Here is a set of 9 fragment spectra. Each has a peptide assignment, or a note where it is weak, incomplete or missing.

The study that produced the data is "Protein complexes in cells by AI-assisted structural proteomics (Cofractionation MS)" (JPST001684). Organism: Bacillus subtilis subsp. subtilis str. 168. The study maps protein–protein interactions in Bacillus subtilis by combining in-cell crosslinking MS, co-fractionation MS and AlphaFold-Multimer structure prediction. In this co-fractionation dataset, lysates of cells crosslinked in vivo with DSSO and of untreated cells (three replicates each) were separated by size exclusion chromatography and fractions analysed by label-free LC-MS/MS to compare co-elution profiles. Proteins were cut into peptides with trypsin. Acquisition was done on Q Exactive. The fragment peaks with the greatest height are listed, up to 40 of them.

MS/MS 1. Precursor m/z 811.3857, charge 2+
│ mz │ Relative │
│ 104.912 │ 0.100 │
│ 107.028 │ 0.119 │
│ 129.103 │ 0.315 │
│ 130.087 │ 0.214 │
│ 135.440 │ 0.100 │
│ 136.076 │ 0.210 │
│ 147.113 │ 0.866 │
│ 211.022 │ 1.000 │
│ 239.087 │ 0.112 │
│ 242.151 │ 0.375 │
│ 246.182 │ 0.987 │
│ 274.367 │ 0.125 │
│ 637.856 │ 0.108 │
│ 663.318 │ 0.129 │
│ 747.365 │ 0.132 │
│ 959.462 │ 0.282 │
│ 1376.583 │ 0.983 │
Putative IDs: {"GAIYEGRPN[+0.9840]GMNDVK": 0.40}
Neutral mass: 1620.757 Da
What each peak is:
- 129.103: y1-H2O
- 130.087: y1-NH3
- 136.076: imm Y
- 147.113: y1
- 242.151: b3
- 246.182: y2
- 663.318: y6
- 747.365: b7
- 959.462: b9
- 1376.583: b13

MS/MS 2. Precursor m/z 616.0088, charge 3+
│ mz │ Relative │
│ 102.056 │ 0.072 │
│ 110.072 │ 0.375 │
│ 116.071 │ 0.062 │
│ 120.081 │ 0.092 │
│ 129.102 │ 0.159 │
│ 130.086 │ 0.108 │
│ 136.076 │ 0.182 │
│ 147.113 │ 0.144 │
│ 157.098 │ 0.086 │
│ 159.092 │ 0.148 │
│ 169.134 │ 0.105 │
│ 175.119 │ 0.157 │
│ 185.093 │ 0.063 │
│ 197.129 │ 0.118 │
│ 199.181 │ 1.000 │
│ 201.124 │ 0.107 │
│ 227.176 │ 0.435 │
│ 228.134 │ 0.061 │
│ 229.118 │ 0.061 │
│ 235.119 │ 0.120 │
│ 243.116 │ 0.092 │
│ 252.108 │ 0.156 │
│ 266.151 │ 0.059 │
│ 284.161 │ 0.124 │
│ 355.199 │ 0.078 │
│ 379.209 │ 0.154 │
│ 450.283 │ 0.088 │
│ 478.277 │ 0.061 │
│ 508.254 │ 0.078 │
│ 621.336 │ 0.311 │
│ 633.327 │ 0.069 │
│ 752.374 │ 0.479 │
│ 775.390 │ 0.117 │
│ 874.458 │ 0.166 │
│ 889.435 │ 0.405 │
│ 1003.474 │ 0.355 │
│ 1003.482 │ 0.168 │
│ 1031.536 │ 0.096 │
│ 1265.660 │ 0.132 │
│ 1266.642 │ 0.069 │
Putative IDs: {"LLSPVAPHLAE[+14.0157]ELWEK": 0.15, "LLSPVAPHLAEE[+14.0157]LWEK": 0.15, "LLSPVAPHLAEELWE[+14.0157]K": 0.10}
The site of the modification is ambiguous.
Neutral mass: 1845.005 Da
What each peak is under the best match:
- 102.056: imm E
- 110.072: imm H
- 129.102: y1-H2O
- 130.086: y1-NH3
- 147.113: y1
- 159.092: imm W
- 199.181: a2
- 227.176: b2
- 266.151: int. SPV-H2O
- 284.161: int. SPV
- 355.199: int. SPVA
- 633.327: y10(2+)
- 1031.536: y8
- 1265.660: y10

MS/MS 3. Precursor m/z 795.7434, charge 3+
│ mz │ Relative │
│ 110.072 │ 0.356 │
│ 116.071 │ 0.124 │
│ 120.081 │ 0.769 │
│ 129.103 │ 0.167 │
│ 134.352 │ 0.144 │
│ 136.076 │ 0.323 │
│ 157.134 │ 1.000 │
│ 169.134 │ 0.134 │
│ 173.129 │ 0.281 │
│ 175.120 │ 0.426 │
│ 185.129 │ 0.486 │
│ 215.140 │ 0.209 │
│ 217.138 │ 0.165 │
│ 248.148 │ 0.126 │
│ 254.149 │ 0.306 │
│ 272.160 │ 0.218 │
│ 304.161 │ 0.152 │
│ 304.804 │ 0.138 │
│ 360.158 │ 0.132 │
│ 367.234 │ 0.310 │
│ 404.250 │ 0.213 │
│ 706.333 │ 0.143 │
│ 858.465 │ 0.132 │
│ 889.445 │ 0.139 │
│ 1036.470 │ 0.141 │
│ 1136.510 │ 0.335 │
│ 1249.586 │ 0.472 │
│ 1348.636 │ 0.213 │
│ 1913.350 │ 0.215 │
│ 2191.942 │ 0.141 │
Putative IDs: {"ALSILTVSDHVLTGE[+14.0157]ETTAEER": 0.20, "ALSILTVSDHVLTGEE[+14.0157]TTAEER": 0.20}
The site of the modification is ambiguous.
Neutral mass: 2384.208 Da
What each peak is under the best match:
- 110.072: imm H
- 157.134: a2
- 175.120: y1
- 185.129: b2
- 215.140: int. LT
- 254.149: b3-H2O
- 272.160: b3
- 304.161: y2
- 367.234: b4-H2O
- 706.333: y6
- 1136.510: y10
- 1249.586: y11
- 1348.636: y12

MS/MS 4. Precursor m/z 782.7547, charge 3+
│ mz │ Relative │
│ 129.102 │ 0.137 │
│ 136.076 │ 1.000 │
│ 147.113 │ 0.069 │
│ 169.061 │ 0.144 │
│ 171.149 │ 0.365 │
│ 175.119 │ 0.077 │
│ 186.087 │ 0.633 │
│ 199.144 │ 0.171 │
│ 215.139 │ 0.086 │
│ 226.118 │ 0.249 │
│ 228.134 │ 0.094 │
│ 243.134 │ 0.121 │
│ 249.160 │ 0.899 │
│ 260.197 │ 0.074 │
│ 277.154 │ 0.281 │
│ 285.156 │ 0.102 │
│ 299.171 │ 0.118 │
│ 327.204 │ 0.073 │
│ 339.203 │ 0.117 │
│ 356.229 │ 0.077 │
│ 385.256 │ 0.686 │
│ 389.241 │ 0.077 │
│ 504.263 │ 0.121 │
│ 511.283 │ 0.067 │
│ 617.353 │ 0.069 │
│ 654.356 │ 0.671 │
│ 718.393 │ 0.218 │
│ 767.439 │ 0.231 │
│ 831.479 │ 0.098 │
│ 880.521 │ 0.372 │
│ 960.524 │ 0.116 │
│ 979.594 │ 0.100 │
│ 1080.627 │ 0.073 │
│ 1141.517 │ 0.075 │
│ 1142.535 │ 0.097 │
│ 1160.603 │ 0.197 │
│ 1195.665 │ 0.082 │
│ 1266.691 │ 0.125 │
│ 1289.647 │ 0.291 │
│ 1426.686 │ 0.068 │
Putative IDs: not identified
Neutral mass: 2345.242 Da

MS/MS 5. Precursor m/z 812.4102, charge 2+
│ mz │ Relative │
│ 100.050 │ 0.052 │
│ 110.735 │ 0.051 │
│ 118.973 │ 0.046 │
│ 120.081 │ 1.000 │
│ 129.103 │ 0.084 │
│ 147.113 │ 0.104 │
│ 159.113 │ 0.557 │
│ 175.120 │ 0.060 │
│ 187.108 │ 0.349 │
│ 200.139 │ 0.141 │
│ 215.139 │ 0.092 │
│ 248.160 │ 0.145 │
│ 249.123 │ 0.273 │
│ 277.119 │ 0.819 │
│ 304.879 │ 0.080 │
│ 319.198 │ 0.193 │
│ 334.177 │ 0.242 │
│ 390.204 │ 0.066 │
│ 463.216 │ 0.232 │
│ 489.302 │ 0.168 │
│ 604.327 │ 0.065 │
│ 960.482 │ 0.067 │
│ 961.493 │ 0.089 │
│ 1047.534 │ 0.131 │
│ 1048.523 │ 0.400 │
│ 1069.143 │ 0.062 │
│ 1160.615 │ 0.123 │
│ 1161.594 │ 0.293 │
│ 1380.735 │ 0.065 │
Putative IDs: {"SVFEISDEIN[+0.9840]GLATK": 0.99}
Formula: C71H114N16O27
Theoretical neutral mass: 1622.8039 Da
Explained intensity: 84%
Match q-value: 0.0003
Protein match: Dihydrolipoyllysine-residue acetyltransferase component of pyruvate dehydrogenase complex (pdhC, P21883)
Organism: Bacillus subtilis
Neutral mass: 1622.806 Da
What each peak is:
- 120.081: imm F
- 129.103: y1-H2O
- 147.113: y1
- 159.113: a2
- 187.108: b2
- 248.160: y2
- 249.123: int. FE-CO
- 277.119: int. FE
- 319.198: y3
- 334.177: b3
- 390.204: int. FEI
- 463.216: b4
- 489.302: y5
- 604.327: y6
- 961.493: y9
- 1048.523: y10
- 1161.594: y11

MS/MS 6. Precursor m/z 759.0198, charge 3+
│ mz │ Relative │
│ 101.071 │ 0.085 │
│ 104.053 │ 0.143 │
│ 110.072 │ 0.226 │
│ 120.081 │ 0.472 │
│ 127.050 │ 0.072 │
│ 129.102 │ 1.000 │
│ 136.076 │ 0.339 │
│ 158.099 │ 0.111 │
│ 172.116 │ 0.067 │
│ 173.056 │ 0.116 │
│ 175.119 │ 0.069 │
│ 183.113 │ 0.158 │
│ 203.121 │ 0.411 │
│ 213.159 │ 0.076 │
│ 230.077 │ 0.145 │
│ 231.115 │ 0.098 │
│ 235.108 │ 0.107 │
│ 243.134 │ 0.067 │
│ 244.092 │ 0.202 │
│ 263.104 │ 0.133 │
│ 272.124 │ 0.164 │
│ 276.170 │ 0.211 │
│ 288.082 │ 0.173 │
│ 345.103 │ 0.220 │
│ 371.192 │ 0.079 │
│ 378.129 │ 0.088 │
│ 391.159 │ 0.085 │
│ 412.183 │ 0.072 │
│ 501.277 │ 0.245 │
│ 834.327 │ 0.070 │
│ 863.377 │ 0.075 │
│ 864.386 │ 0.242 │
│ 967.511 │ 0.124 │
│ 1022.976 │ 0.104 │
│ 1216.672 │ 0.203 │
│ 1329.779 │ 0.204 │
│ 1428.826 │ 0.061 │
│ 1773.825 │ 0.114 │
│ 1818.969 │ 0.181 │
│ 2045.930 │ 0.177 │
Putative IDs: {"MVDGVVLVVDAYEGC[+71.0371]MPQTR and a sodium ion in place of a proton (+21.982 Da), position not fixed by the fragments": 0.40}
Neutral mass: 2274.038 Da
What each peak is:
- 101.071: imm Q
- 104.053: imm M
- 136.076: imm Y
- 175.119: y1
- 203.121: a2
- 231.115: b2
- 272.124: int. VDG
- 371.192: int. VDGV
- 501.277: y4
- 863.377: y7
- 1022.976: y18(2+)
- 1773.825: y15

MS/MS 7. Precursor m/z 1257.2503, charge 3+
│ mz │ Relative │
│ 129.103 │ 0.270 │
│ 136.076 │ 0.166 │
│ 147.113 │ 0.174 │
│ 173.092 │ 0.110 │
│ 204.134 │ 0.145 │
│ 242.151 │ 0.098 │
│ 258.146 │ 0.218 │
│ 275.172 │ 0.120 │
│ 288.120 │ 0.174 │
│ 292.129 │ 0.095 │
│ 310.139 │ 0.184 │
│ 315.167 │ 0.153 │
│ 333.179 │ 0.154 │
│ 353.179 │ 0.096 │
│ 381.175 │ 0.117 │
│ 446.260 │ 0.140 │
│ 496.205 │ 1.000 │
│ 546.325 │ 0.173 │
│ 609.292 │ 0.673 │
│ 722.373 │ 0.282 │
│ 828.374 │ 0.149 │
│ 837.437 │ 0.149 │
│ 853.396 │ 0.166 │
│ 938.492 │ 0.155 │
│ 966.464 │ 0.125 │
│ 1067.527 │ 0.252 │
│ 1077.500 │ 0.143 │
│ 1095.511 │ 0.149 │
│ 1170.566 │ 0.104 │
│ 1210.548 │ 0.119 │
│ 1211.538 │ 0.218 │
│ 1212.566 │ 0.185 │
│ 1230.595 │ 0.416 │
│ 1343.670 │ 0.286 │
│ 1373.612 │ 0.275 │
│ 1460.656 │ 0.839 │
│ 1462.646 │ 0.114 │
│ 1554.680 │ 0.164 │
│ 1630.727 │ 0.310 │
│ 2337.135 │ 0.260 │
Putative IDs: none found
Neutral mass: 3768.729 Da

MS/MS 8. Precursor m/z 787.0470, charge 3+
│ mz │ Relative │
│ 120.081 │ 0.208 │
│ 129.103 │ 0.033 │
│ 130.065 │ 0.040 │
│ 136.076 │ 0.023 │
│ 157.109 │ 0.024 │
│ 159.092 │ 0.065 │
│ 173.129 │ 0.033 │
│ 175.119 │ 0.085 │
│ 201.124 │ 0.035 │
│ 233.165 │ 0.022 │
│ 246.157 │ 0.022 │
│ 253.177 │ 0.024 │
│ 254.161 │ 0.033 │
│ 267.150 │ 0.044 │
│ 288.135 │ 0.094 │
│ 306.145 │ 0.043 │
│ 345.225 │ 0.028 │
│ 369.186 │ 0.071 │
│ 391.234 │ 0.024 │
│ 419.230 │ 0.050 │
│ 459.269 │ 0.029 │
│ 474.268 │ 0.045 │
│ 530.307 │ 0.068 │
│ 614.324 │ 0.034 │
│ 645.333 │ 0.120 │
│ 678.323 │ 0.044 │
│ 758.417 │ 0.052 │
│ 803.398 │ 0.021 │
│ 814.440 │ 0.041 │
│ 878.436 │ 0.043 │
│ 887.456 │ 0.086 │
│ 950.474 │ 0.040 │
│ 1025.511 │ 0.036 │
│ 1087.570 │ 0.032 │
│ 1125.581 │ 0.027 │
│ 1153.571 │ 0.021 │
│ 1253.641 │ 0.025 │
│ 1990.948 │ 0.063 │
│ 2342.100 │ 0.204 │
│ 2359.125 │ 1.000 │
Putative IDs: {"RPDYISAFWNVVNWDEVAR with a sodium ion in place of a proton (+21.982 Da); the site is not settled": 0.90}
Protein match: Superoxide dismutase [Mn] (sodA, P54375)
Organism: Bacillus subtilis
Neutral mass: 2358.119 Da
What each peak is:
- 120.081: imm F
- 136.076: imm Y
- 157.109: y1-H2O
- 159.092: imm W
- 175.119: y1
- 246.157: y2
- 254.161: b2
- 306.145: y5(2+)
- 345.225: y3
- 369.186: b3
- 419.230: int. ISAF
- 474.268: y4
- 645.333: b5
- 803.398: b7
- 950.474: b8
- 1990.948: y16
- 2359.125: precursor

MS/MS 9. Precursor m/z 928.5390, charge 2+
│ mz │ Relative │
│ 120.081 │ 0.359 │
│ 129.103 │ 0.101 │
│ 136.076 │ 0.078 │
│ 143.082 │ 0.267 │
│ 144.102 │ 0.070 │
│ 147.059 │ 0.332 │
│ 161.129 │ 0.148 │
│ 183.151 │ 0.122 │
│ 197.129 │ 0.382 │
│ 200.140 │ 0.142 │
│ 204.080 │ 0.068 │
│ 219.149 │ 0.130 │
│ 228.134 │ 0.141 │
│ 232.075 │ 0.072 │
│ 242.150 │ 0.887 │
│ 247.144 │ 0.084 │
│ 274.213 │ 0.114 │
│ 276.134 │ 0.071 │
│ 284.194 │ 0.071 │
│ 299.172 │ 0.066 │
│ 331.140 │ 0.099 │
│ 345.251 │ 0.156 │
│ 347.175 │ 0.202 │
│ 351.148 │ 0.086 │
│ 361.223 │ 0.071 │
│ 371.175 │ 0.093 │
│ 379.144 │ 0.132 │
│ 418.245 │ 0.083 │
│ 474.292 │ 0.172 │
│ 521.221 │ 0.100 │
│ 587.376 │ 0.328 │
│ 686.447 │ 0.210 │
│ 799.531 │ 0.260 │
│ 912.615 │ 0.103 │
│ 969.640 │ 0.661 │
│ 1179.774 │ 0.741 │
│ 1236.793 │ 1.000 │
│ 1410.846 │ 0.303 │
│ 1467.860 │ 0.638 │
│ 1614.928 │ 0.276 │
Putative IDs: none found
Neutral mass: 1855.063 Da